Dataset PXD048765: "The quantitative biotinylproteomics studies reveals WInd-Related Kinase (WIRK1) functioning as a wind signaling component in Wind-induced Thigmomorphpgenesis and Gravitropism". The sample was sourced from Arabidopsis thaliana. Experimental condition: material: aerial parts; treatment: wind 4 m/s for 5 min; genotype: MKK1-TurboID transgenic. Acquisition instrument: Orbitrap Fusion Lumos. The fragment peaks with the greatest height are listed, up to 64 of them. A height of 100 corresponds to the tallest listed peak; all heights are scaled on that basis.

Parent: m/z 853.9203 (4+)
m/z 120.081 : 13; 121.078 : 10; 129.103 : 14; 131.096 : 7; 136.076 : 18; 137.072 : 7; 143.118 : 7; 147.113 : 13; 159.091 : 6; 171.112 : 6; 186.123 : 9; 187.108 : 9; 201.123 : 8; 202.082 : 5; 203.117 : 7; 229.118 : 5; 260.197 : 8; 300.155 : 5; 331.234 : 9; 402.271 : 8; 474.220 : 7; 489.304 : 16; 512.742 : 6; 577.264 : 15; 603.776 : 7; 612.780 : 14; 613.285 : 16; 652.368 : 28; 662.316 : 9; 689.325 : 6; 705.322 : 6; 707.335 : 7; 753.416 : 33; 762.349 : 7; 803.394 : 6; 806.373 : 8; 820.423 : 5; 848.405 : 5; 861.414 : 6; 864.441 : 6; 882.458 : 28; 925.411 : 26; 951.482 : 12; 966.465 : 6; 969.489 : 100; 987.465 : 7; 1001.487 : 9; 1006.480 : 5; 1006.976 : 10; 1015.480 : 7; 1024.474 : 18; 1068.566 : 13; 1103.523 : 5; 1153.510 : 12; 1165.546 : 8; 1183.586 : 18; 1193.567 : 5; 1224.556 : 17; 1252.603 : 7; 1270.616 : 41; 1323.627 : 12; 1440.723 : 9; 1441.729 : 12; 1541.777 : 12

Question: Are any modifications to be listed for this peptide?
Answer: Yes - oxidation on M6.

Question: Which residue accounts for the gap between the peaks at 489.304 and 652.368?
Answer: The spacing of 163.064 matches tyrosine (Y), whose residue mass is 163.063.

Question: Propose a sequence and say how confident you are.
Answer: {"GKAETM[Oxidation]AGYVEAVSNSFITGISDVSETYSAAIK": "99%"}

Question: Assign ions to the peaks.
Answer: b3-18^2+ = 120.081 | y1-18 = 129.103 | Imm-Y = 136.076 | int(AV-28) = 143.118 | y1 = 147.113 | int(AV) = 171.112 | b2 = 186.123 | int(VS) = 187.108 | int(IS) = 201.123 | int(SN) = 202.082 | int(VE) = 229.118 | y2 = 260.197 | int(VEA) = 300.155 | y3 = 331.234 | y4 = 402.271 | y5 = 489.304 | b10^2+ = 512.742 | b11^2+ = 577.264 | b12-18^2+ = 603.776 | b12^2+ = 612.780 | b12^2+ isotope = 613.285 | y6 = 652.368 | b13^2+ = 662.316 | b7 = 705.322 | y7 = 753.416 | b8 = 762.349 | b16^2+ = 806.373 | b9-64 = 861.414 | y8-18 = 864.441 | y8 = 882.458 | b9 = 925.411 | y9-18 = 951.482 | y9 = 969.489 | b20-17^2+ = 1006.976 | b20^2+ = 1015.480 | b10 = 1024.474 | y10 = 1068.566 | b11 = 1153.510 | y11 = 1183.586 | b12 = 1224.556 | y12-18 = 1252.603 | y12 = 1270.616 | b13 = 1323.627 | y14 = 1440.723 | y14 isotope = 1441.729 | y15 = 1541.777

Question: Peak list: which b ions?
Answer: b2, b7, b8, b9, b10, b11, b12, b13, b16 and b20.

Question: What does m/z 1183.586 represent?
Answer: The peak at m/z 1183.586 belongs to y11, i.e. the last 11 residues (DVSETYSAAIK), charge 1+.